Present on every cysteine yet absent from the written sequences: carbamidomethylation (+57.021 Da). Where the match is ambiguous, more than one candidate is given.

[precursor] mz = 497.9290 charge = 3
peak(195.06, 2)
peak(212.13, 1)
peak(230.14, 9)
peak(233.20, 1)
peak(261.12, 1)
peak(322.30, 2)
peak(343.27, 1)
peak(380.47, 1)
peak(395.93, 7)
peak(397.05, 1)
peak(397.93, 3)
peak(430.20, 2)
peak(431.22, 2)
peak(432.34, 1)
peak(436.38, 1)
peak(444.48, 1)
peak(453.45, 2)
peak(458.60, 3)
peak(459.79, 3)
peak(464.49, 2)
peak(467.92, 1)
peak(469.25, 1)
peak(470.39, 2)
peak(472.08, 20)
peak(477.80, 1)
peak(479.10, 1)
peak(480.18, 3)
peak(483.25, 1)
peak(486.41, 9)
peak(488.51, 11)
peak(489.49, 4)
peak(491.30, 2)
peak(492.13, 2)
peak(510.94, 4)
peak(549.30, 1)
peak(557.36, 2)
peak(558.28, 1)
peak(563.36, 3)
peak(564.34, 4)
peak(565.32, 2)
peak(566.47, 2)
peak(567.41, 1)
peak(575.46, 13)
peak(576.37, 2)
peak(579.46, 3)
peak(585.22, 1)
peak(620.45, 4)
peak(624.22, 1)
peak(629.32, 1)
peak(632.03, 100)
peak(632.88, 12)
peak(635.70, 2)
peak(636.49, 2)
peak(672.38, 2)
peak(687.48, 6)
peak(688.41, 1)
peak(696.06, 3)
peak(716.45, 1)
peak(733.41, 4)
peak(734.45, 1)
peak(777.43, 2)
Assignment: TQIETELKEICK
Reliability: confident, 99%
Also possible: none
Modified residues: only the fixed ones; Elemental formula: C63H110N16O23S; Bond coverage: 5 of 11; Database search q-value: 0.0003; Order not shown by the fragments: T5-E6, L7-K12
What each peak is:
peak(195.06, 2) [?]
peak(212.13, 1) [?]
peak(230.14, 9) [b2]
peak(233.20, 1) [?]
peak(261.12, 1) [?]
peak(322.30, 2) [?]
peak(343.27, 1) [?]
peak(380.47, 1) [?]
peak(395.93, 7) [y6²⁺]
peak(397.05, 1) [?]
peak(397.93, 3) [?]
peak(430.20, 2) [?]
peak(431.22, 2) [?]
peak(432.34, 1) [?]
peak(436.38, 1) [?]
peak(444.48, 1) [?]
peak(453.45, 2) [?]
peak(458.60, 3) [?]
peak(459.79, 3) [?]
peak(464.49, 2) [?]
peak(467.92, 1) [?]
peak(469.25, 1) [?]
peak(470.39, 2) [?]
peak(472.08, 20) [b4 or b8²⁺]
peak(477.80, 1) [?]
peak(479.10, 1) [?]
peak(480.18, 3) [?]
peak(483.25, 1) [?]
peak(486.41, 9) [?]
peak(488.51, 11) [?]
peak(489.49, 4) [?]
peak(491.30, 2) [?]
peak(492.13, 2) [prec-H2O³⁺]
peak(510.94, 4) [y8²⁺]
peak(549.30, 1) [?]
peak(557.36, 2) [?]
peak(558.28, 1) [?]
peak(563.36, 3) [?]
peak(564.34, 4) [?]
peak(565.32, 2) [?]
peak(566.47, 2) [?]
peak(567.41, 1) [?]
peak(575.46, 13) [y9²⁺]
peak(576.37, 2) [?]
peak(579.46, 3) [?]
peak(585.22, 1) [?]
peak(620.45, 4) [?]
peak(624.22, 1) [?]
peak(629.32, 1) [?]
peak(632.03, 100) [y10²⁺]
peak(632.88, 12) [?]
peak(635.70, 2) [?]
peak(636.49, 2) [?]
peak(672.38, 2) [?]
peak(687.48, 6) [?]
peak(688.41, 1) [?]
peak(696.06, 3) [y11²⁺]
peak(716.45, 1) [?]
peak(733.41, 4) [?]
peak(734.45, 1) [?]
peak(777.43, 2) [?]

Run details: The material is from Magallana gigas. Sample details: material: gill mitochondria; extract: phosphoprotein-enriched mitochondrial proteins. Peptides were generated by digestion with trypsin. Fragment masses are of low resolution, good to about 0.5 m/z.